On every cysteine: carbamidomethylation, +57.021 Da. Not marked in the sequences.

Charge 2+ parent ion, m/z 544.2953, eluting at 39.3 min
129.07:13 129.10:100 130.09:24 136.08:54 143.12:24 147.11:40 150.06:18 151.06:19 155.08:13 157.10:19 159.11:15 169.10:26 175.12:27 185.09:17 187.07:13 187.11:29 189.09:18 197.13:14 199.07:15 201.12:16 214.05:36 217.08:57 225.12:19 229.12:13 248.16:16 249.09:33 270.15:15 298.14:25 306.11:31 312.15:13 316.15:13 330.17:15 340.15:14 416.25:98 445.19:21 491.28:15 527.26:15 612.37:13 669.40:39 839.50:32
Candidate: TM(ox)GIGPVPATK (0.99)
Mods: oxidation on M2
Formula: C47H82N12O15S
Calculated monoisotopic mass: 1086.5743 Da
Explained intensity: 44%
Bonds covered: 7 of 10
Protein match: Acetyl-CoA acetyltransferase (bktB, Q1LNN1)
Location: 289-299
Observed mass: 1086.576 Da
Marked peaks: 147.11: y1+, 248.16: y2+, 416.25: y4+, 612.37: y6+, 669.40: y7+, 839.50: y9+, 249.09: b2+, 306.11: b3+, 129.10: y1-H2O+, 130.09: y1-NH3+, 185.09: b2-CH4SO+, 270.15: int(PAT)

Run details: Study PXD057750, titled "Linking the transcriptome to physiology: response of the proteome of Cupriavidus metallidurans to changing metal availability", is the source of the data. The sample was sourced from Cupriavidus metallidurans CH34. The sample: medium: Tris-buffered mineral salt medium with sodium gluconate. The proteins had been digested by trypsin. Instrument: Orbitrap Exploris 480 (fragmentation by HCD).